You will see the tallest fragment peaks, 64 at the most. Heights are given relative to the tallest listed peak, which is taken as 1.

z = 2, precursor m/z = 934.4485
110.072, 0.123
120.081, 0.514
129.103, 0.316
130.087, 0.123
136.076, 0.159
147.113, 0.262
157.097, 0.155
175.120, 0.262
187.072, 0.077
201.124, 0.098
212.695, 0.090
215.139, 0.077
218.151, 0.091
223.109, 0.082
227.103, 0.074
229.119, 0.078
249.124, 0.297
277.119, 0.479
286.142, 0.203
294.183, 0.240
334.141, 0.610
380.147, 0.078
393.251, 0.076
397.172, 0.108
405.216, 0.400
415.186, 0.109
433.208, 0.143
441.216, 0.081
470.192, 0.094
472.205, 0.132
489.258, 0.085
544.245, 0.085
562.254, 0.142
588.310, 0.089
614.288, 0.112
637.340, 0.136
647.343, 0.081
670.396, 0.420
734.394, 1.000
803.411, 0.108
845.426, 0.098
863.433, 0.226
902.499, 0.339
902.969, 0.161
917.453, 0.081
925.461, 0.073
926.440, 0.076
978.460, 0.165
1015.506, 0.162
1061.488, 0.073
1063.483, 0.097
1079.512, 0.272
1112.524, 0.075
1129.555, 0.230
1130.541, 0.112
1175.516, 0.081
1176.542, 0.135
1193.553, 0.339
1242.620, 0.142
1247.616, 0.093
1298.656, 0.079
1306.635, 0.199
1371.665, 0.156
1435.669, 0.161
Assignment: FEGVELNTDEPPM[Oxidation]VFK
Est. probability: 99%
Could also be: -
PTMs: oxidation on M13 | Mass error: +6.1 ppm | Share of listed intensity explained: 71% | Protein: Ubiquitin carboxyl-terminal hydrolase 14 (USP14, P54578) | Residues: 15-30 | Measured neutral mass: 1866.882 Da | Stretches of unproven order: F1-E2, P12-M13
Assigned peaks: 120.081 (immonium F), 129.103 (y1-H2O), 130.087 (y1-NH3), 147.113 (y1), 157.097 (internal-GV), 187.072 (internal-EG), 201.124 (internal-VE-CO), 227.103 (internal-EP), 229.119 (internal-VE), 249.124 (a2), 277.119 (b2), 286.142 (internal-EGV), 294.183 (y2), 334.141 (b3), 393.251 (y3), 405.216 (a4), 415.186 (internal-EGVE), 433.208 (b4), 441.216 (internal-PPM[Oxidation]V), 544.245 (b5-H2O), 562.254 (b5), 637.340 (y5), 670.396 (y6-CH4SO), 734.394 (y6), 845.426 (y7-H2O), 863.433 (y7), 978.460 (y8), 1015.506 (y9-CH4SO), 1061.488 (y9-H2O), 1079.512 (y9), 1129.555 (y10-CH4SO), 1176.542 (y10-NH3), 1193.553 (y10), 1306.635 (y11), 1435.669 (y12)

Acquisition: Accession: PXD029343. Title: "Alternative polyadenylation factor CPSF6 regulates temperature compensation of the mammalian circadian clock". Species sampled: Homo sapiens. Peptides were generated by digestion with trypsin. The mass spectrometer used was Q Exactive HF, with HCD as the fragmentation method.